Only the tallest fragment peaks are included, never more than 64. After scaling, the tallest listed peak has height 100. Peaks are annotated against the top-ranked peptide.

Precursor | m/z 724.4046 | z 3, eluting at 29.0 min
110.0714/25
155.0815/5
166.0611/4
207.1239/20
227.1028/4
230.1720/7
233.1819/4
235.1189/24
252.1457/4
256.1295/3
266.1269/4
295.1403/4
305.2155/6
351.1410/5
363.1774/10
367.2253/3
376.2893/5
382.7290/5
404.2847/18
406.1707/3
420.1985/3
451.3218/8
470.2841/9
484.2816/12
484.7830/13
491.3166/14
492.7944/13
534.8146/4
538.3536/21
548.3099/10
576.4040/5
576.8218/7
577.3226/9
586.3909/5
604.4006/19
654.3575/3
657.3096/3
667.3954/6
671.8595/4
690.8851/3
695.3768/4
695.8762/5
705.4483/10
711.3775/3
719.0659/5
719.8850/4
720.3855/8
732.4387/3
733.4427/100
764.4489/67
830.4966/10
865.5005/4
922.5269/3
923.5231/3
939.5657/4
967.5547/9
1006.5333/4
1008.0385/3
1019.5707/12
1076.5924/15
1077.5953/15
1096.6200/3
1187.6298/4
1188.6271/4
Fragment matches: 451.3218 (y1+ +K[TMTpro]), 538.3536 (y2+ +S), 667.3954 (y3+ +E), 764.4489 (y4+ +P), 382.7290 (y4++), 865.5005 (y5+ +T), 922.5269 (y6+ +G), 1019.5707 (y7+ +P), 1076.5924 (y8+ +G), 719.8850 (y11++ +PHQ), 404.2847 (b1+ +[TMTpro]-V), 491.3166 (b2+ +S), 604.4006 (b3+ +L), 733.4427 (b4+ +E), 830.4966 (b5+ +P), 967.5547 (b6+ +H), 484.2816 (b6++), 548.3099 (b7++ +Q), 576.8218 (b8++ +G), 1187.6298 (y9-NH3+), 711.3775 (y11-NH3++), 586.3909 (b3-H2O+), 1077.5953 (b7-H2O+), 695.3768 (b11-H2O++), 695.8762 (b11-NH3++), 376.2893 (a1+), 576.4040 (a3+), 705.4483 (a4+), 939.5657 (a6+), 155.0815 (int GP), 207.1239 (int PH-CO), 227.1028 (int EP), 235.1189 (int PH), 256.1295 (int PGT), 266.1269 (int HQ), 363.1774 (int PHQ), 420.1985 (int PHQG), 110.0714 (imm. H), 305.2155 (cleaved tag), 484.7830 (b6++ isotope), 577.3226 (b8++ isotope), 923.5231 (y6+ isotope), 1188.6271 (y9-NH3+ isotope)
Best candidate: [TMTpro]-VSLEPHQGPGTPESK[TMTpro] [confident]
Modified residues: a TMTpro tag on the N-terminus and a TMTpro tag on K15; Formula: C83[13C]14H157N21[15N]4O30; Calculated mass: 2170.1879 Da; Error: +1.9 ppm; Bonds covered: 14 of 14; From protein: Nuclear mitotic apparatus protein 1 (NUMA1, Q14980); Protein's organism: Homo sapiens; Observed mass: 2170.192 Da

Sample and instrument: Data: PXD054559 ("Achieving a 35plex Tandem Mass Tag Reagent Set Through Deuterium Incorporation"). Sample: Homo sapiens. Experimental condition: material: cells. The protease here was trypsin. Fragmentation used: HCD.